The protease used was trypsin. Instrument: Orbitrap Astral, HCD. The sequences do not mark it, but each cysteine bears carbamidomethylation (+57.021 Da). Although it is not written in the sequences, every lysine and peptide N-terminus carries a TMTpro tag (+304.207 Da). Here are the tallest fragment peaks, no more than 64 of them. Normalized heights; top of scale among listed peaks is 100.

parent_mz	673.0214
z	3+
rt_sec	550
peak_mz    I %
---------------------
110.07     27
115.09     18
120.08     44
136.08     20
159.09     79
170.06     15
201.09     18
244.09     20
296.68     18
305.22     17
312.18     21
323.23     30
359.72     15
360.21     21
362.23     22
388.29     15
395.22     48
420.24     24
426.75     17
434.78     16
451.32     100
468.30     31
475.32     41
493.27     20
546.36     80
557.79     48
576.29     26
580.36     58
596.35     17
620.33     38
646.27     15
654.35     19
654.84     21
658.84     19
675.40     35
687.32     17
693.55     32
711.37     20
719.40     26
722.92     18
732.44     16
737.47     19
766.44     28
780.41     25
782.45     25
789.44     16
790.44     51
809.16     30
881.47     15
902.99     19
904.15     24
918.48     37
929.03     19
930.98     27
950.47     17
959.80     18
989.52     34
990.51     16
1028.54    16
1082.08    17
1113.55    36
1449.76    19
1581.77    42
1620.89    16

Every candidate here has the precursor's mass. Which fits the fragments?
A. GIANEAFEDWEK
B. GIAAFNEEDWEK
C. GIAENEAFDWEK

C
b and y ions that find a matching peak: 8 for A, 7 for B and 12 for C.

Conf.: almost certain
Fragment matches:
| m/z | ion |
|---|---|
| 451.32 | y1 |
| 546.36 | b3 |
| 159.09 | imm. W |
| 580.36 | y2 |
| 120.08 | imm. F |
| 475.32 | b2 |
| 918.48 | b6 |
| 675.40 | b4 |
| 989.52 | b7 |
| 766.44 | y3 |
| 362.23 | b1 |
| 305.22 | intact tag |
| 789.44 | b5 |
| 1028.54 | y5 |
| 881.47 | y4 |